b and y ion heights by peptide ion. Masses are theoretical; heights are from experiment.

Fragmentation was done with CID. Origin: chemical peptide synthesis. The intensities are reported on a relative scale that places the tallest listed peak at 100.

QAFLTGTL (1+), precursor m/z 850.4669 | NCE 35
mz=347.1714 ab=17 ann=b_3
mz=391.2187 ab=13 ann=y_4
mz=460.2554 ab=36 ann=b_4
mz=504.3028 ab=26 ann=y_5
mz=561.3031 ab=28 ann=b_5
mz=618.3246 ab=23 ann=b_6
mz=651.3712 ab=39 ann=y_6
mz=719.3723 ab=100 ann=b_7
mz=722.4083 ab=1 ann=y_7

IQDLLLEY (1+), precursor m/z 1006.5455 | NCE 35
mz=357.1768 ab=5 ann=b_3
mz=424.2078 ab=3 ann=y_3
mz=470.2609 ab=8 ann=b_4
mz=537.2919 ab=4 ann=y_4
mz=583.3450 ab=21 ann=b_5
mz=650.3760 ab=4 ann=y_5
mz=696.4291 ab=28 ann=b_6
mz=765.4029 ab=2 ann=y_6
mz=825.4716 ab=100 ann=b_7
mz=893.4615 ab=1 ann=y_7

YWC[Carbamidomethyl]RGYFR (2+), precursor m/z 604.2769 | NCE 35
mz=175.1190 ab=14 ann=y_1
mz=322.1874 ab=80 ann=y_2
mz=333.6445 ab=2 ann=b_4(2+)
mz=349.6903 ab=9 ann=y_5(2+)
mz=350.1499 ab=48 ann=b_2
mz=429.7056 ab=36 ann=y_6(2+)
mz=485.2507 ab=14 ann=y_3
mz=510.1806 ab=11 ann=b_3
mz=517.2211 ab=5 ann=b_7(2+)
mz=522.7452 ab=27 ann=y_7(2+)
mz=542.2722 ab=100 ann=y_4
mz=666.2817 ab=32 ann=b_4
mz=698.3733 ab=5 ann=y_5
mz=723.3032 ab=11 ann=b_5
mz=858.4039 ab=25 ann=y_6
mz=886.3665 ab=52 ann=b_6
mz=1033.4349 ab=98 ann=b_7

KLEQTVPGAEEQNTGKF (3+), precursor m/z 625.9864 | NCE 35
mz=294.1812 ab=2 ann=y_2
mz=350.2054 ab=4 ann=b_6(2+)
mz=351.2027 ab=5 ann=y_3
mz=412.2009 ab=1 ann=y_7(2+)
mz=452.2504 ab=3 ann=y_4
mz=462.7611 ab=4 ann=b_9(2+)
mz=476.7222 ab=2 ann=y_8(2+)
mz=512.2407 ab=1 ann=y_9(2+)
mz=527.2824 ab=3 ann=b_10(2+)
mz=566.2933 ab=6 ann=y_5
mz=589.2778 ab=65 ann=y_11(2+)
mz=591.8037 ab=6 ann=b_11(2+)
mz=600.3351 ab=4 ann=b_5
mz=655.8329 ab=5 ann=b_12(2+)
mz=694.3519 ab=4 ann=y_6
mz=699.4036 ab=50 ann=b_6
mz=712.8544 ab=6 ann=b_13(2+)
mz=763.3783 ab=13 ann=b_14(2+)
mz=791.8890 ab=10 ann=b_15(2+)
mz=823.3945 ab=4 ann=y_7
mz=853.4778 ab=2 ann=b_8
mz=855.9365 ab=100 ann=b_16(2+)
mz=924.5149 ab=4 ann=b_9
mz=952.4371 ab=3 ann=y_8
mz=1053.5575 ab=2 ann=b_10
mz=1177.5483 ab=4 ann=y_11

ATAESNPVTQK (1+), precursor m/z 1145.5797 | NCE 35
mz=373.1718 ab=1 ann=b_4
mz=376.2191 ab=13 ann=y_3
mz=572.3402 ab=100 ann=y_5
mz=574.2467 ab=9 ann=b_6
mz=671.2995 ab=4 ann=b_7
mz=686.3832 ab=15 ann=y_6
mz=770.3679 ab=14 ann=b_8
mz=773.4152 ab=33 ann=y_7
mz=871.4156 ab=11 ann=b_9
mz=902.4578 ab=12 ann=y_8
mz=973.4949 ab=14 ann=y_9
mz=999.4742 ab=15 ann=b_10
mz=1074.5426 ab=2 ann=y_10

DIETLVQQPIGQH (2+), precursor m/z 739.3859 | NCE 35
mz=229.1183 ab=1 ann=b_2
mz=284.1353 ab=1 ann=y_2
mz=340.1797 ab=1 ann=y_6(2+)
mz=341.1568 ab=16 ann=y_3
mz=358.1609 ab=3 ann=b_3
mz=454.2408 ab=4 ann=y_4
mz=459.2086 ab=8 ann=b_4
mz=510.2853 ab=2 ann=y_9(2+)
mz=551.2936 ab=100 ann=y_5
mz=560.8091 ab=6 ann=y_10(2+)
mz=572.2926 ab=29 ann=b_5
mz=625.3304 ab=19 ann=y_11(2+)
mz=671.3610 ab=73 ann=b_6
mz=679.3522 ab=79 ann=y_6
mz=681.8724 ab=7 ann=y_12(2+)
mz=799.4196 ab=22 ann=b_7
mz=807.4108 ab=50 ann=y_7
mz=906.4792 ab=65 ann=y_8
mz=927.4782 ab=59 ann=b_8
mz=1019.5632 ab=12 ann=y_9
mz=1024.5310 ab=3 ann=b_9
mz=1120.6110 ab=9 ann=y_10
mz=1137.6150 ab=24 ann=b_10
mz=1194.6365 ab=2 ann=b_11
mz=1249.6536 ab=1 ann=y_11
mz=1322.6951 ab=3 ann=b_12

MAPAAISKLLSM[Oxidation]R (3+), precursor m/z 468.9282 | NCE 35
mz=175.1190 ab=4 ann=y_1
mz=203.0849 ab=5 ann=b_2
mz=425.7444 ab=1 ann=y_7(2+)
mz=517.8050 ab=1 ann=y_9(2+)
mz=553.3235 ab=1 ann=y_10(2+)
mz=601.8499 ab=100 ann=y_11(2+)
mz=637.3685 ab=9 ann=y_12(2+)

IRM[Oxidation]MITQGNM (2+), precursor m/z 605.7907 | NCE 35
mz=264.1013 ab=8 ann=y_2
mz=270.1924 ab=11 ann=b_2
mz=321.1227 ab=15 ann=y_3
mz=331.1798 ab=1 ann=b_5(2+)
mz=381.7037 ab=3 ann=b_6(2+)
mz=417.2278 ab=3 ann=b_3
mz=445.7330 ab=19 ann=b_7(2+)
mz=449.1813 ab=25 ann=y_4
mz=474.2437 ab=14 ann=b_8(2+)
mz=531.2651 ab=100 ann=b_9(2+)
mz=548.2683 ab=19 ann=b_4
mz=549.2487 ab=16 ann=y_9(2+)
mz=550.2289 ab=58 ann=y_5
mz=661.3524 ab=62 ann=b_5
mz=663.3130 ab=10 ann=y_6
mz=762.4001 ab=41 ann=b_6
mz=890.4587 ab=51 ann=b_7
mz=941.3889 ab=18 ann=y_8
mz=947.4801 ab=27 ann=b_8
mz=1061.5231 ab=10 ann=b_9

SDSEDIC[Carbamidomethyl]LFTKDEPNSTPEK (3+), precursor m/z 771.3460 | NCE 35
mz=276.1554 ab=3 ann=y_2
mz=290.0983 ab=2 ann=b_3
mz=338.1690 ab=3 ann=y_6(2+)
mz=373.2082 ab=27 ann=y_3
mz=386.6954 ab=26 ann=y_7(2+)
mz=419.1409 ab=4 ann=b_4
mz=474.2558 ab=25 ann=y_4
mz=508.7302 ab=5 ann=y_9(2+)
mz=534.1678 ab=7 ann=b_5
mz=561.2878 ab=9 ann=y_5
mz=572.7776 ab=10 ann=y_10(2+)
mz=623.3015 ab=19 ann=y_11(2+)
mz=647.2519 ab=10 ann=b_6
mz=648.7925 ab=12 ann=b_11(2+)
mz=675.3308 ab=7 ann=y_6
mz=696.8357 ab=19 ann=y_12(2+)
mz=706.3059 ab=19 ann=b_12(2+)
mz=753.3777 ab=100 ann=y_13(2+)
mz=807.2825 ab=5 ann=b_7
mz=833.3931 ab=53 ann=y_14(2+)
mz=876.3751 ab=3 ann=b_15(2+)
mz=889.9351 ab=22 ann=y_15(2+)
mz=901.4261 ab=9 ann=y_8
mz=919.8911 ab=5 ann=b_16(2+)
mz=920.3666 ab=14 ann=b_8
mz=947.4485 ab=56 ann=y_16(2+)
mz=970.4149 ab=13 ann=b_17(2+)
mz=1011.9698 ab=19 ann=y_17(2+)
mz=1016.4531 ab=10 ann=y_9
mz=1055.4858 ab=100 ann=y_18(2+)
mz=1067.4351 ab=6 ann=b_9
mz=1083.4626 ab=3 ann=b_19(2+)
mz=1112.9994 ab=3 ann=y_19(2+)
mz=1168.4827 ab=3 ann=b_10
mz=1296.5776 ab=2 ann=b_11
mz=1411.6046 ab=1 ann=b_12
mz=1540.6472 ab=9 ann=b_13

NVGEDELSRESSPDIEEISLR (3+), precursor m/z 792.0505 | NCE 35
mz=375.2350 ab=5 ann=y_3
mz=400.1827 ab=2 ann=b_4
mz=430.2478 ab=2 ann=y_7(2+)
mz=488.3191 ab=4 ann=y_4
mz=500.7383 ab=5 ann=b_9(2+)
mz=536.2877 ab=34 ann=y_9(2+)
mz=565.2596 ab=7 ann=b_10(2+)
mz=579.8037 ab=9 ann=y_10(2+)
mz=608.7756 ab=7 ann=b_11(2+)
mz=617.3617 ab=7 ann=y_5
mz=623.3197 ab=2 ann=y_11(2+)
mz=644.2522 ab=5 ann=b_6
mz=652.2917 ab=13 ann=b_12(2+)
mz=687.8410 ab=3 ann=y_12(2+)
mz=700.8181 ab=4 ann=b_13(2+)
mz=746.4043 ab=16 ann=y_6
mz=757.3363 ab=6 ann=b_7
mz=758.3315 ab=7 ann=b_14(2+)
mz=765.8915 ab=8 ann=y_13(2+)
mz=809.4076 ab=8 ann=y_14(2+)
mz=814.8735 ab=6 ann=b_15(2+)
mz=844.3683 ab=3 ann=b_8
mz=859.4883 ab=5 ann=y_7
mz=865.9496 ab=7 ann=y_15(2+)
mz=879.3948 ab=5 ann=b_16(2+)
mz=930.4709 ab=5 ann=y_16(2+)
mz=943.9161 ab=6 ann=b_17(2+)
mz=974.5153 ab=5 ann=y_8
mz=987.9844 ab=7 ann=y_17(2+)
mz=1000.4694 ab=11 ann=b_9
mz=1043.9742 ab=4 ann=b_19(2+)
mz=1052.5056 ab=7 ann=y_18(2+)
mz=1071.5681 ab=34 ann=y_9
mz=1081.0164 ab=100 ann=y_19(2+)
mz=1100.5162 ab=4 ann=b_20(2+)
mz=1129.5120 ab=3 ann=b_10
mz=1130.5507 ab=2 ann=y_20(2+)
mz=1158.6001 ab=8 ann=y_10
mz=1216.5441 ab=4 ann=b_11
mz=1245.6321 ab=3 ann=y_11
mz=1303.5760 ab=14 ann=b_12